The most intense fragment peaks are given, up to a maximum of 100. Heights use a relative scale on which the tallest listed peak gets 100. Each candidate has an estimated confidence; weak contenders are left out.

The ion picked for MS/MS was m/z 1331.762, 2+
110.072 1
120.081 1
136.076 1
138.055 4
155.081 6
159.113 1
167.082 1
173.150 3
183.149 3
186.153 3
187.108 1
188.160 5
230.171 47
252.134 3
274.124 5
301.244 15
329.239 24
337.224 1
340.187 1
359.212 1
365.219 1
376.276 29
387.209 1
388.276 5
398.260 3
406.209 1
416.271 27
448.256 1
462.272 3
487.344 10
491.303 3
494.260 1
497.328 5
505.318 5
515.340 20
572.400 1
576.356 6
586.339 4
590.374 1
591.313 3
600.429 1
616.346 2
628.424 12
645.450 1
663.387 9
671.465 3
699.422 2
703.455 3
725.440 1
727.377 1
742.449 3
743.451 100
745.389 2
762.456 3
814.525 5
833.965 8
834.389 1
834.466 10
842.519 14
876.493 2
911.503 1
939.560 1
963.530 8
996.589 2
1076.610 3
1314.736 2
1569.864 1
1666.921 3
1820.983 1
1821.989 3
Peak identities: [(376.276, "y1 +K(+229.16)"), (505.318, "y2 +E"), (576.356, "y3 +A"), (663.387, "y4 +S"), (762.456, "y5 +V"), (876.493, "y6 +N"), (963.530, "y7 +S"), (1076.610, "y8 +I"), (1569.864, "y13"), (1666.921, "y14 +P"), (833.965, "y14^2"), (1820.983, "y16 +PG"), (329.239, "b1 +(+229.16)-V"), (416.271, "b2 +S"), (515.340, "b3 +V"), (628.424, "b4 +L"), (743.451, "b5 +D"), (842.519, "b6 +V"), (996.589, "b8 +PG"), (398.260, "b2-H2O"), (497.328, "b3-H2O"), (725.440, "b5-H2O"), (301.244, "a1"), (388.276, "a2"), (487.344, "a3"), (600.429, "a4"), (814.525, "a6"), (155.081, "int. PG"), (159.113, "int. SV-CO"), (187.108, "int. SV"), (252.134, "int. PGP"), (340.187, "int. PIE"), (365.219, "int. PGPI"), (406.209, "int. PGPPG"), (462.272, "int. PPGPI"), (494.260, "int. PGPIE"), (591.313, "int. PPGPIE"), (230.171, "tag ion"), (834.466, "y14^2 iso1"), (1821.989, "y16 iso1")]
Peptide matches:
1. (+229.16)-VSVLDVPGPPGPIEISNVSAEK(+229.16) (99%)
Calculated mass: 2661.4995 Da
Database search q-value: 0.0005
Protein match: Titin (Ttn, A2ASS6)
Residues: 22256-22277
Taxon: Mus musculus
Precursor neutral mass: 2661.509 Da
Order not fixed by the main ion series: P7-G8, P10-E14

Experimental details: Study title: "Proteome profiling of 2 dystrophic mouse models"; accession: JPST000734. This sample is of Mus musculus origin. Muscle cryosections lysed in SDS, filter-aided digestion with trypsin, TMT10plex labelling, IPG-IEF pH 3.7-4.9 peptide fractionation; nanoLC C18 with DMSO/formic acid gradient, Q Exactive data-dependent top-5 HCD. Recorded for this sample: strain: C57BL/6 background; material: tibialis anterior muscle; health: mixed: healthy and Duchenne muscular dystrophy models; time: 16 weeks of age; multiplexed genotypes: wild type, mdx, mdx52 (3 mice each); fraction: IEF fraction 34. The protease used was trypsin. The fragmentation method was HCD, and the measurements were made on Q Exactive.